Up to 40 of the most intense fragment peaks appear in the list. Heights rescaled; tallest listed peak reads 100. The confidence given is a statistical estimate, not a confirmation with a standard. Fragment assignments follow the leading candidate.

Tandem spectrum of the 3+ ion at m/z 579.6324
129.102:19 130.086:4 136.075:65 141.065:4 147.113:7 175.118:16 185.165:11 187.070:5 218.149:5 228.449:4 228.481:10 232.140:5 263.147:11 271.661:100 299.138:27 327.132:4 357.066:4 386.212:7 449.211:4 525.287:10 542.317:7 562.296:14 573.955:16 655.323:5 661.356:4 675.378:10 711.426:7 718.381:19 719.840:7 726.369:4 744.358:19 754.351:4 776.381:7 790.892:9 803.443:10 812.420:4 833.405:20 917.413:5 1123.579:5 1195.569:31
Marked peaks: 175.118 is y(1) | 542.317 is y(4) | 271.661 is y(4)++ | 726.369 is y(11)++ | 790.892 is y(12)++ | 449.211 is b(3) | 562.296 is b(4) | 675.378 is b(5) | 803.443 is b(6) | 1195.569 is b(9) | 525.287 is y(4)-NH3 | 263.147 is y(4)-NH3++ | 754.351 is y(6)-NH3 | 917.413 is y(7)-NH3 | 573.955 is precursor-NH3+++ | 136.075 is Y immonium
Top hit: REYLLQYNDPNRR
Conf.: very strong, 99%
Modified residues: none
Chemical formula: C75H117N25O23
Calculated mass: 1735.8754 Da
Precursor error: -0.0 ppm
Share of listed intensity explained: 60%
Protein match: NADH dehydrogenase [ubiquinone] 1 beta subcomplex subunit 4 (NDUFB4, O95168)
Taxon: Homo sapiens
Precursor neutral mass: 1735.875 Da

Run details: Sample species: Homo sapiens. Sample conditions: strain: HEK-293T; material: nuclear extract; extract: mNeonGreen-Trap immunoprecipitation. The sample was digested using trypsin. MS/MS on Orbitrap Exploris 480, fragmentation by HCD.